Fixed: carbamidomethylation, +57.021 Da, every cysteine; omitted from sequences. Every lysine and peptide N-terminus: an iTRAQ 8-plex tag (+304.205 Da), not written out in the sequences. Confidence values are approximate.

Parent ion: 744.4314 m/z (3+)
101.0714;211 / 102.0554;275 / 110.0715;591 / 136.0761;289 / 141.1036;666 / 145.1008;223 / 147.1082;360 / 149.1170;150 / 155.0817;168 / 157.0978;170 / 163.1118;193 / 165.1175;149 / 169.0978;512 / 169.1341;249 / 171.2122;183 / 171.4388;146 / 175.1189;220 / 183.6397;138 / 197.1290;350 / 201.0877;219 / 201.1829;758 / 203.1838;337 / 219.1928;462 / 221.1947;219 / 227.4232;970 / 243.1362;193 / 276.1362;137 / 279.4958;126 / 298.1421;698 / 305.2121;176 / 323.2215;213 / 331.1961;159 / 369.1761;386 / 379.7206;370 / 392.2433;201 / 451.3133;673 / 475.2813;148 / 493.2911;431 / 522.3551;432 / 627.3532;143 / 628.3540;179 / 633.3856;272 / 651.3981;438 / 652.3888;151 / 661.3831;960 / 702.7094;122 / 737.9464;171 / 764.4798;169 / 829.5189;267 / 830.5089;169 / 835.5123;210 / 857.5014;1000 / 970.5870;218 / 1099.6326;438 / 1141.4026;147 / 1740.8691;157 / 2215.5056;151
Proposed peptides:
* STPAPVIEPAEAIEAK: 0.99
Molecular formula: C86[13C]14H167N23[15N]2O31
Backbone bonds with an ion: 11 of 15
Observed mass: 2230.272 Da
Cleavage: one end was not made by the enzyme
Order not fixed by the main ion series: P3-A4, P5-V6, P9-E11
Interpreted peaks:
* 451.3133 = y1
* 522.3551 = y2
* 651.3981 = y3
* 764.4798 = y4
* 835.5123 = y5
* 392.2433 = b1
* 493.2911 = b2
* 661.3831 = b4
* 857.5014 = b6
* 970.5870 = b7
* 1099.6326 = b8
* 633.3856 = y3-H2O
* 475.2813 = b2-H2O
* 369.1761 = internal-PAEA
* 102.0554 = imm. E
* 305.2121 = cleaved tag

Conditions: Sample organism: Capra hircus. Conditions of this sample: strain: Anhui white goat; material: ovary; itraq mix: prepubertal and pubertal ovaries. Protein digestion was performed with trypsin. MS used: Q Exactive HF.